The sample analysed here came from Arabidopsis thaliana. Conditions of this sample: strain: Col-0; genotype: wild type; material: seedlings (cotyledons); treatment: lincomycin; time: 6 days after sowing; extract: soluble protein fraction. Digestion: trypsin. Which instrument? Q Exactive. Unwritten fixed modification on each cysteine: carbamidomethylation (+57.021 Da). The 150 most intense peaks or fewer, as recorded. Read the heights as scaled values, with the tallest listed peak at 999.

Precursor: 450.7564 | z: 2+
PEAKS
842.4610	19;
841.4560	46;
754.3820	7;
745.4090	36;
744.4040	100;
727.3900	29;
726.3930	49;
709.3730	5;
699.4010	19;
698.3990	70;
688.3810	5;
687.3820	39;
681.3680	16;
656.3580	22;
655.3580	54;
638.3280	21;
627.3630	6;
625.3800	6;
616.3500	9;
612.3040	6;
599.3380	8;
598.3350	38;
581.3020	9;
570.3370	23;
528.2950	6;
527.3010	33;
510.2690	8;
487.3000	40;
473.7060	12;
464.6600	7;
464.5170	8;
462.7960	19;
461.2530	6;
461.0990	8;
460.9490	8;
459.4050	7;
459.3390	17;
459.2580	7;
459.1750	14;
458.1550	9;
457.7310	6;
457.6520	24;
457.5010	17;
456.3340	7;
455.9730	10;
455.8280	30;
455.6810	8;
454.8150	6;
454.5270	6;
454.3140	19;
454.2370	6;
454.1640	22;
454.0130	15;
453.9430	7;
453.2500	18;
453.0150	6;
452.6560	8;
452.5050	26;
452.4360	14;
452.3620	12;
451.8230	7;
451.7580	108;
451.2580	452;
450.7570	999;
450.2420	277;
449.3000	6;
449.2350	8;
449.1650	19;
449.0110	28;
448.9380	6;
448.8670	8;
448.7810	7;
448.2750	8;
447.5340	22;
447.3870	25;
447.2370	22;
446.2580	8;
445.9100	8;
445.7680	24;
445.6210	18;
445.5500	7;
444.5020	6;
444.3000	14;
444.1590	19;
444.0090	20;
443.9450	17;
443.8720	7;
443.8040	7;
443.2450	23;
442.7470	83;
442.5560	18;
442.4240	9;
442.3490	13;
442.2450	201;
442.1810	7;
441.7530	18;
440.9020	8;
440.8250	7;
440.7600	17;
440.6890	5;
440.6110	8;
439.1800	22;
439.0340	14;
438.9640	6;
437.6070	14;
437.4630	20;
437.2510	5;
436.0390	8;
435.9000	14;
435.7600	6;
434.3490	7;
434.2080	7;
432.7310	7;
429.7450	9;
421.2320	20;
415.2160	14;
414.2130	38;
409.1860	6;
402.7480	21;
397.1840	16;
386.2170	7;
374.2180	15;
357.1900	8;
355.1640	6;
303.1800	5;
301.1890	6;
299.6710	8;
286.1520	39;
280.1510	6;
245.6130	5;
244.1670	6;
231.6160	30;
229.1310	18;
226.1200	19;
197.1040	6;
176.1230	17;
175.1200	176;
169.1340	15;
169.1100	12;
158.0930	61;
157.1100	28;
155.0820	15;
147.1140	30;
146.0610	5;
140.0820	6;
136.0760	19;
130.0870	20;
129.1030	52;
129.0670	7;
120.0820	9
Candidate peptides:
- RGAEIAGAR [firm]
Molecular formula: C36H65N15O12
Monoisotopic mass: 899.4937 Da
Mass error: +5.0 ppm
Share of listed intensity explained: 62%
Bond coverage: 8 of 8
Observed mass: 899.498 Da
Order not shown by the fragments: none
What each peak is: internal GA (129.07) | y1-H2O (157.11) | y1-NH3 (158.09) | y1 (175.12) | y1 isotope (176.12) | b2-NH3 (197.10) | y2-NH3 (229.13) | y3-NH3 (286.15) | b6(2+) (299.67) | y3 (303.18) | y4-NH3 (357.19) | y4 (374.22) | a4 (386.22) | b4-NH3 (397.18) | b4 (414.21) | b4 isotope (415.22) | parent-H2O(2+) (441.75) | parent-NH3(2+) (442.25) | parent(2+) (450.76) | parent(2+) isotope (451.26) | parent(2+) 2nd isotope (451.76) | y5 (487.30) | b5-NH3 (510.27) | b5 (527.30) | a6 (570.34) | b6-NH3 (581.30) | b6 (598.34) | b6 isotope (599.34) | y6 (616.35) | a7 (627.36) | b7-NH3 (638.33) | b7 (655.36) | b7 isotope (656.36) | y7 (687.38) | y7 isotope (688.38) | a8 (698.40) | a8 isotope (699.40) | b8-NH3 (709.37) | b8 (726.39) | b8 isotope (727.39) | y8 (744.40) | y8 isotope (745.41)